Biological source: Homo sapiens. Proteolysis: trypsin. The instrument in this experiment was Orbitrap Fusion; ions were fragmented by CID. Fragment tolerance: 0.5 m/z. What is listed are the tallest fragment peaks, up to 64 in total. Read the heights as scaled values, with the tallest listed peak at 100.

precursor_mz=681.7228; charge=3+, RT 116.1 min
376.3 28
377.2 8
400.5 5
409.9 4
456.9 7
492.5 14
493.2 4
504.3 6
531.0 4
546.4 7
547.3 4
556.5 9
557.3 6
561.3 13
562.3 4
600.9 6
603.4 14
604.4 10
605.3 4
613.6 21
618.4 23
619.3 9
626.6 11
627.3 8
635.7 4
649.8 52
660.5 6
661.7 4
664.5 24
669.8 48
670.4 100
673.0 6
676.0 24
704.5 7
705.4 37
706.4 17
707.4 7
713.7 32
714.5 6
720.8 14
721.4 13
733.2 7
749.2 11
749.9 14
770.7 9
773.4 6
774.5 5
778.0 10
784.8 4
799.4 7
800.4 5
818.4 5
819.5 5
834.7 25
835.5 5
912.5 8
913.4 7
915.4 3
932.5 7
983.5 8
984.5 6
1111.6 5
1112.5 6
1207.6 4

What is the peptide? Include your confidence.
(+229.16)-NIQDVLAQNLSGGQK(+229.16) (confident)

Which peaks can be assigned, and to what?
669.8 b10 2+
705.4 y5
713.7 b11 2+
376.3 y1
834.7 b14 2+
676.0 parent-H2O 3+
618.4 y4
613.6 b9 2+
706.4 y5 isotope
492.5 b7 2+
561.3 y3
619.3 y4 isotope
770.7 b13 2+
556.5 b8 2+
377.2 y1 isotope
912.5 b6
983.5 b7
799.4 b5
932.5 y7
504.3 y2
984.5 b7 isotope
818.4 y6
1111.6 b8
531.0 y8 2+
562.3 y3 isotope
1207.6 b9-H2O